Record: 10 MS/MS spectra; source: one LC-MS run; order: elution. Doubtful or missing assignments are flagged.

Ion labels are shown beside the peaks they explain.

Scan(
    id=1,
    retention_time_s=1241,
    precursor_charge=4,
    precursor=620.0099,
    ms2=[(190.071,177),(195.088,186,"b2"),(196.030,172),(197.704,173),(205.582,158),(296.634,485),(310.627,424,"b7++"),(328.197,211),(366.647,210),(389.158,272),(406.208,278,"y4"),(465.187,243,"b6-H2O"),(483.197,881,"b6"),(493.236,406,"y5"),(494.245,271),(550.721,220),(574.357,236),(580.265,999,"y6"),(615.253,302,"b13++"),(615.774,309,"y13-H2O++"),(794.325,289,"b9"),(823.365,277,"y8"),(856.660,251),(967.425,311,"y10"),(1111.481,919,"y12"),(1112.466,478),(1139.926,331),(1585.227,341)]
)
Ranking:
#1 HGSGSGHSSSYGQHGSGSGWSSSSGR (good)
Modified residues: none | Formula: C98H141N37O40 | Matched intensity: 59% | Observed mass: 2476.010 Da | Order not shown by the fragments: H1-G2, S3-G6, S10-Q13, G15-S16, G17-S18, G19-W20, S23-R26

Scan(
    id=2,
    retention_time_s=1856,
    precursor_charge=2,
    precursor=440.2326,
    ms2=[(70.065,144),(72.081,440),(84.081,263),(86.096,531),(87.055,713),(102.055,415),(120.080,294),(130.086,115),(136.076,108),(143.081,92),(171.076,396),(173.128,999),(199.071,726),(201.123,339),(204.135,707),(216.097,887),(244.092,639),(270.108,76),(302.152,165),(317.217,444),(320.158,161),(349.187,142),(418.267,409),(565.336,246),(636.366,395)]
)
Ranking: unidentified
Observed mass: 878.451 Da

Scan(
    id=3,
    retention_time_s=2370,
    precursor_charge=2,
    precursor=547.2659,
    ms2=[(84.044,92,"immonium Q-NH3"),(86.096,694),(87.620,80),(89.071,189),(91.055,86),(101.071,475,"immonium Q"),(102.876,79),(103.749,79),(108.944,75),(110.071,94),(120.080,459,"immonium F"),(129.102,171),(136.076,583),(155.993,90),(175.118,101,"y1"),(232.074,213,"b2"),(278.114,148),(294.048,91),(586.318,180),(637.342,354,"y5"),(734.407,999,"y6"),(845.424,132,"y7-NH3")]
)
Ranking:
#1 AC(cam)QPPFAFR (good)
Modified residues: carbamidomethylation on C2 | Formula: C50H72N14O12S | Matched intensity: 52% | Observed mass: 1092.517 Da | Order not shown by the fragments: A1-C2, P5-F8

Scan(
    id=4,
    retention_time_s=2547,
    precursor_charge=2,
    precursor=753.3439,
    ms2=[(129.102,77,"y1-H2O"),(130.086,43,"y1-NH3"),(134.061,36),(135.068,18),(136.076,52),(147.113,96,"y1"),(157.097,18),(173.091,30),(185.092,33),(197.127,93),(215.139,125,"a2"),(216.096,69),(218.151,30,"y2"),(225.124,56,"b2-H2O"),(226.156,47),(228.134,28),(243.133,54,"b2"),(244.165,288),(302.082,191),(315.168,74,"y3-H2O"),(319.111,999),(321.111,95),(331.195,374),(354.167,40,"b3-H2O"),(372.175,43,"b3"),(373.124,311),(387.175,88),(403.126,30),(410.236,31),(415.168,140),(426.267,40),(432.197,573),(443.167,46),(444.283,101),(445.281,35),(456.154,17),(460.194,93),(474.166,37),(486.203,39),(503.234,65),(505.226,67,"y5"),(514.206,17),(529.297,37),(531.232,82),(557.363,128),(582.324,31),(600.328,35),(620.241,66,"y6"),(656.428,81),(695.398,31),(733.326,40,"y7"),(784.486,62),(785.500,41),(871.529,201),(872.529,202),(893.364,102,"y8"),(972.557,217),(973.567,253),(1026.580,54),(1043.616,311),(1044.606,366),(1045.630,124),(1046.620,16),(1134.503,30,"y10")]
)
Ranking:
#1 ELELQC(cam)LDGDDAK (good)
Modified residues: carbamidomethylation on C6 | Formula: C61H100N16O26S | Matched intensity: 13% | Observed mass: 1504.673 Da | Order not shown by the fragments: E1-L2, L4-Q5, G9-D11

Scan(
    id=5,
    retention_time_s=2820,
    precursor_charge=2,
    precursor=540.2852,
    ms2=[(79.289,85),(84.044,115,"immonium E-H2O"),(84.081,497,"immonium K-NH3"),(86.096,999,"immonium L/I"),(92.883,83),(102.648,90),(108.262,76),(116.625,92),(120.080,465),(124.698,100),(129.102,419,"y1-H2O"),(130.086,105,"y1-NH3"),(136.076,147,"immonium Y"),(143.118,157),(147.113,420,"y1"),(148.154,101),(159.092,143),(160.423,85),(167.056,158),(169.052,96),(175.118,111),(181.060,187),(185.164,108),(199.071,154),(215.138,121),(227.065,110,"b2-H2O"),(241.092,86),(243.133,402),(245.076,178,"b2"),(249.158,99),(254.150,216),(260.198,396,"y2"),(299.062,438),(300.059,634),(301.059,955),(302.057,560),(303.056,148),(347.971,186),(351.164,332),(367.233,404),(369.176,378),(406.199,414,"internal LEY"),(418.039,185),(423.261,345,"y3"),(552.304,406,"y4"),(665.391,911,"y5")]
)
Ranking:
#1 EDAVLEYLK (good)
Modified residues: none | Formula: C49H78N10O17 | Matched intensity: 42% | Observed mass: 1078.556 Da | Order not shown by the fragments: E1-D2, A3-V4

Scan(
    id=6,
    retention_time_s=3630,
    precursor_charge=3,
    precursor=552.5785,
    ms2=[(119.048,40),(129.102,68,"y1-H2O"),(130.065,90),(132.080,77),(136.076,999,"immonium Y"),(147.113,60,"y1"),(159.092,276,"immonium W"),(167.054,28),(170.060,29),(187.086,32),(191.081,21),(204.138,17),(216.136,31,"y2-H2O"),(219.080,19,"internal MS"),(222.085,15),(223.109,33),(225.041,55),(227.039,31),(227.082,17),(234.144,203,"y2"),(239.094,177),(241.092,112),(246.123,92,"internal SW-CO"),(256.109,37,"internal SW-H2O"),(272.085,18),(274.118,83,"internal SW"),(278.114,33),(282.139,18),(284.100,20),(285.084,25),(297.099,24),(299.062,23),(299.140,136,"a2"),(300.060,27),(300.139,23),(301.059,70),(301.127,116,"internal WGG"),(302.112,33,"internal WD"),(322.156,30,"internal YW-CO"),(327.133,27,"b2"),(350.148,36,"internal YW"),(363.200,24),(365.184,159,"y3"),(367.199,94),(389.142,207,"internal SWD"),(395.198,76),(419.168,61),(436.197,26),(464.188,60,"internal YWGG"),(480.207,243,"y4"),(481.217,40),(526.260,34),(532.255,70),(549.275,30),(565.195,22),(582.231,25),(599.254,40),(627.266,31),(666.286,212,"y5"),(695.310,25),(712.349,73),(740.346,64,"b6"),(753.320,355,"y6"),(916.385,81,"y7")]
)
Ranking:
#1 YYWGGLYSWDMSK (firm)
Modified residues: none | Formula: C80H102N16O21S | Matched intensity: 68% | Observed mass: 1654.714 Da | Order not shown by the fragments: W3-L6

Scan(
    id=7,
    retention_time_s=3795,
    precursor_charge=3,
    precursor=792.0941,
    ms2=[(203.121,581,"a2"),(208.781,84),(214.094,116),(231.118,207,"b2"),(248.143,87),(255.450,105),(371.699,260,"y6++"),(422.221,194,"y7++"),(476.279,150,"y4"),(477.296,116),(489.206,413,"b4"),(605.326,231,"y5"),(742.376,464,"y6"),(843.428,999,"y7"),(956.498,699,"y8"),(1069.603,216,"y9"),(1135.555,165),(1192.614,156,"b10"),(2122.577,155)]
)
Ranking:
#1 MVEEIVKYEALLLTHETSIR (good)
Modified residues: none | Formula: C106H176N26O33S | Matched intensity: 85% | Observed mass: 2373.260 Da | Order not shown by the fragments: M1-V2, I5-A10, T17-R20

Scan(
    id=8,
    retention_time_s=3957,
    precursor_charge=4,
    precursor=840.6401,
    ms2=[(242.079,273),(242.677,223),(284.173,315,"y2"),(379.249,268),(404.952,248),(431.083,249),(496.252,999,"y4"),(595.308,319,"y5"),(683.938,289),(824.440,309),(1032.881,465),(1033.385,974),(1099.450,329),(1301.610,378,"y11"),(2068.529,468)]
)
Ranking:
#1 YYGGGYGSTQATFM(ox)VFQALAQYQTDVPDHK (tentative)
Observed mass: 3358.531 Da

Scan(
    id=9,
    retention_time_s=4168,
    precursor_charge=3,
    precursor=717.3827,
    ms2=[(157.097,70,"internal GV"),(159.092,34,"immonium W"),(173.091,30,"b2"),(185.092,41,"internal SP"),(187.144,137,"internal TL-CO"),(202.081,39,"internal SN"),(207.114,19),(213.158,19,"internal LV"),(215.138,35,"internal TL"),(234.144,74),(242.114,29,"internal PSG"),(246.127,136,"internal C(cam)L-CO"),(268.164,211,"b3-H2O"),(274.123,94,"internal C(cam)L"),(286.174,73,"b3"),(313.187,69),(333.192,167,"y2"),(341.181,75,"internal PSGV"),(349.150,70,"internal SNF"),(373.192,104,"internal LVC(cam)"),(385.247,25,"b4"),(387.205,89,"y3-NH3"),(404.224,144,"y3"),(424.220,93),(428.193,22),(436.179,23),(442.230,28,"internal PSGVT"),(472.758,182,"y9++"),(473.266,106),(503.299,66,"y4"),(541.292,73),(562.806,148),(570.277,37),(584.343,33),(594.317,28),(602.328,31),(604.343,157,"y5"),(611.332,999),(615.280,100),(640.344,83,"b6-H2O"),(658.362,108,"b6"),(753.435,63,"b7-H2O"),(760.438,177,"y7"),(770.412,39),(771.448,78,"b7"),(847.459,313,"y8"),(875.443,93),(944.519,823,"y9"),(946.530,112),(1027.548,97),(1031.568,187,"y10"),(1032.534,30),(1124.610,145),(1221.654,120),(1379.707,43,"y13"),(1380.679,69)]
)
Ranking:
#1 ATLVC(cam)LISNFSPSGVTVAWK (firm)
Modified residues: carbamidomethylation on C5 | Formula: C98H156N24O28S | Matched intensity: 61% | Observed mass: 2149.126 Da | Order not shown by the fragments: A1-T2, C5-L6, S8-F10, G14-V15, W19-K20

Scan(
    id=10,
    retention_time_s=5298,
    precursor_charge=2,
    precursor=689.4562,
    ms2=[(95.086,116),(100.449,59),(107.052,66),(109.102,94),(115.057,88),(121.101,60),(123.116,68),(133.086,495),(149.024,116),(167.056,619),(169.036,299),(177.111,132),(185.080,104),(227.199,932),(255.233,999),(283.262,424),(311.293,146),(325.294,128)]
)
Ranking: no reliable match
Observed mass: 1376.898 Da

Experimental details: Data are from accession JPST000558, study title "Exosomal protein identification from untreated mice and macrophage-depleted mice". The sample was prepared from Mus musculus. The study asks which proteins on plasma-derived exosomes may relate to exosome clearance, which is delayed in mice lacking macrophages. Exosomes from the plasma of macrophage-depleted mice and of untreated control mice were compared by proteomics, with three samples per group. Exosomes isolated from mouse plasma; proteomic LC-MS/MS on a Q Exactive. Recorded for this sample: material: plasma-derived exosomes; treatment: macrophage depletion. The digesting enzyme was trypsin. These spectra were measured on Q Exactive.